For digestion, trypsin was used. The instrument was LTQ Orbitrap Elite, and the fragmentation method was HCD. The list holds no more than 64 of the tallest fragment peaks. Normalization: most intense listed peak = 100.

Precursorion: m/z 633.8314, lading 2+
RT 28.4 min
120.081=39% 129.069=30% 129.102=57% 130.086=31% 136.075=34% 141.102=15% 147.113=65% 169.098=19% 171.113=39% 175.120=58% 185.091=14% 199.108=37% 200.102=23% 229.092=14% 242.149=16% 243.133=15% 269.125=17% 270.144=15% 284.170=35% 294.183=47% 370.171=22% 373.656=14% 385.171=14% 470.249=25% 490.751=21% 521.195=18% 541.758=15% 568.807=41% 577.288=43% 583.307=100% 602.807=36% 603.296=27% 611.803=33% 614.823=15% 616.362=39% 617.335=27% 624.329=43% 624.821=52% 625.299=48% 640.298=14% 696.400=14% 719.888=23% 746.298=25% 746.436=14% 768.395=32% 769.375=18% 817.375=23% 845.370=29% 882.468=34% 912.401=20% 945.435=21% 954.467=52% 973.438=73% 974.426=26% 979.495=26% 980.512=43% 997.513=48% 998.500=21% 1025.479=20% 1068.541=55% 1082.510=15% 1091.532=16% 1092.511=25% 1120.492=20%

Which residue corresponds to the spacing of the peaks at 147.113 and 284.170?
A residue mass of 137.059, that of histidine (H), matches the observed gap of 137.057.

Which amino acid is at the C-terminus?
Lysine (K).

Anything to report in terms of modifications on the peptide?
Nope.

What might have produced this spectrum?
TPADGEILWHK
Posterior probability: 99%

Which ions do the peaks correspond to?
583.307 [y10^2+] | 147.113 [y1] | 129.102 [y1-H2O] | 1068.541 [y9] | 624.821 [prec-H2O^2+] | 997.513 [y8] | 171.113 [a2] | 199.108 [b2] | 284.170 [y2] | 882.468 [y7] | 130.086 [y1-NH3] | 979.495 [y8-H2O] | 470.249 [y3] | 490.751 [y8-NH3^2+] | 242.149 [a3] | 270.144 [b3] | 385.171 [b4]

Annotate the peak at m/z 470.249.
The peak at m/z 470.249 is the ion y3, which here means the last 3 residues (WHK), charge 1+.

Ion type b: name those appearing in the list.
b2, b3 and b4.

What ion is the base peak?
The m/z 583.307 peak is y10^2+, meaning the last 10 residues (PADGEILWHK), charge 2+.

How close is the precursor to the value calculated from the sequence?
Calculated m/z: 633.8275; error: +6.2 ppm.